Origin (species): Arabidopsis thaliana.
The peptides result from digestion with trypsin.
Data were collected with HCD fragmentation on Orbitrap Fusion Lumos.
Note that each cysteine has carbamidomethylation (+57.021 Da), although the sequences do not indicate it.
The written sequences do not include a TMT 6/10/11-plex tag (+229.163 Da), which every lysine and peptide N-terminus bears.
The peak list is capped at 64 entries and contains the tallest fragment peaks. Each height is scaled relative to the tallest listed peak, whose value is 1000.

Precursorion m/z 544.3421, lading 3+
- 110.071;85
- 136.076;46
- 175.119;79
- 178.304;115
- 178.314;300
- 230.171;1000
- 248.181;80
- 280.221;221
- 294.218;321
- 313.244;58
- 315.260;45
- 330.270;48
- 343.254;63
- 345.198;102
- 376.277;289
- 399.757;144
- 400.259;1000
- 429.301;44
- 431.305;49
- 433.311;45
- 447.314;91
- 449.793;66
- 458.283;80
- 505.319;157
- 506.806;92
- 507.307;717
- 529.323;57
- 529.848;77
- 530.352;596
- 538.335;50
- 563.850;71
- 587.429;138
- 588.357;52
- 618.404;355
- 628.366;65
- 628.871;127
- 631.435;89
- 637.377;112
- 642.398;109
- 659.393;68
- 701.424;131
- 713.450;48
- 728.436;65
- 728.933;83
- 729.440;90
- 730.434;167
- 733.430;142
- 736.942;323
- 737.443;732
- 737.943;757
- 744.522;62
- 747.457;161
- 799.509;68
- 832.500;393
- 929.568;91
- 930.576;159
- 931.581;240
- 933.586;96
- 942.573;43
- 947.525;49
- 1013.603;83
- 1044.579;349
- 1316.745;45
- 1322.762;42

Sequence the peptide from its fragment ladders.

With a charge of 3+, the precursor at m/z 544.3421 amounts to 1630.004 Da as a neutral molecule.

Start at 19.018 (water plus a proton) and follow the y series from the C-terminus:
y1 376.277: +357.259 = K(+229.16)
y2 505.319: +129.042 = E
y3 618.404: +113.085 = L/I
y4 733.430: +115.026 = D
y5 832.500: +99.070 = V
y6 947.525: +115.025 = D
y7 1044.579: +97.054 = P
Whole peptide (MH+) minus the last y ion: 586.43 = K(+229.16) with the terminal +229.16

b ladder from the N-terminus, baseline proton = 1.007:
b1 587.429: +586.422 = K(+229.16) with the terminal +229.16
b3 799.509: +212.080 = a gap that could be D + P
b5 1013.603: +214.094 = a gap that could be D + V
Last b ion to whole peptide (MH+, less water): 599.40 = a gap that this step does not resolve

Peptide: KPDVDIEK | calculated mass: 1629.991 Da. Note that the steps do not separate L from I.

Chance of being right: 0.90
Matched peaks: 230.17 tag ion; 400.26 b3++; 507.31 b5++; 832.50 y5; 618.40 y3; 1044.58 y7; 294.22 b1++; 376.28 y1; 505.32 y2; 733.43 y4; 587.43 b1; 1013.60 b5; 563.85 b6++; 799.51 b3; 449.79 b4++; 628.37 b7++; 538.34 precursor-H2O+++; 947.53 y6